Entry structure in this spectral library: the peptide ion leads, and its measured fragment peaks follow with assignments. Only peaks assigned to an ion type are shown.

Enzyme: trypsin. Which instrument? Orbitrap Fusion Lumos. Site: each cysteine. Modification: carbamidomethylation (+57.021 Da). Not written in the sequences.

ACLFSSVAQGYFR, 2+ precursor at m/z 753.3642
101.07|0.03 Imm-Q
120.08|0.15 Imm-F
133.04|0.04 Imm-C(cam)
136.08|0.02 Imm-Y
175.12|0.10 y1
204.08|0.11 a2
232.07|0.68 b2
233.16|0.21 internal LF-CO
235.11|0.03 internal FS
246.13|0.08 internal CL-CO
261.16|0.21 internal LF
274.12|0.06 internal CL
305.16|0.02 y2-NH3
322.19|0.03 y2
345.16|0.33 b3
421.19|0.03 internal CLF
464.23|0.04 y8(2+)
485.25|0.02 y3
542.27|0.17 y4
653.31|0.05 y5-NH3
670.33|0.18 y5
741.37|0.47 y6
840.43|0.24 y7
927.47|0.42 y8
996.48|0.03 y9-H2O
1014.50|1.00 y9
1144.54|0.04 y10-NH3
1161.57|0.91 y10
1274.65|0.38 y11
Reliability: very high, 99%